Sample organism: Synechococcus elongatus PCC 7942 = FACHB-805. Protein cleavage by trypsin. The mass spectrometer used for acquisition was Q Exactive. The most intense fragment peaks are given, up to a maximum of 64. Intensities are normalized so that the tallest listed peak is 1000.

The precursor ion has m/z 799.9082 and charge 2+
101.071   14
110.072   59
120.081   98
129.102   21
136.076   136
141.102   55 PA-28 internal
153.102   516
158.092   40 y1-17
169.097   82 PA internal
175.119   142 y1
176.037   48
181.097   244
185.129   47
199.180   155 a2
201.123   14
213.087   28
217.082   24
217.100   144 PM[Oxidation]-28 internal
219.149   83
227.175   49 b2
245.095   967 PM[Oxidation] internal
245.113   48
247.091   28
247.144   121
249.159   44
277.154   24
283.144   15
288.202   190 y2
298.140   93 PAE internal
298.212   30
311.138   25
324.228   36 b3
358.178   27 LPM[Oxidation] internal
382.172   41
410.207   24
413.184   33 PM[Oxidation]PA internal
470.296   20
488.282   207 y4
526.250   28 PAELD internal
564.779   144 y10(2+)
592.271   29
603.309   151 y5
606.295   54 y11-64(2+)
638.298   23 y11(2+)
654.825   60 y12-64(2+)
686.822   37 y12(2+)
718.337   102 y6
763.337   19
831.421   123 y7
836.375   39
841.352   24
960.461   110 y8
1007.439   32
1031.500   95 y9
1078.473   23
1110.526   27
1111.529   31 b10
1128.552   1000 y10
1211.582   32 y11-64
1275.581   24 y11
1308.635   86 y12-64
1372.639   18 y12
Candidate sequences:
1) LLPM[Oxidation]PAELDDAELR (confidence 99%)
Mods: oxidation on M4 | Monoisotopic mass: 1597.8022 Da | Precursor mass error: -0.2 ppm | Species: Synechococcus elongatus | Residues the ladder does not order: A11-E12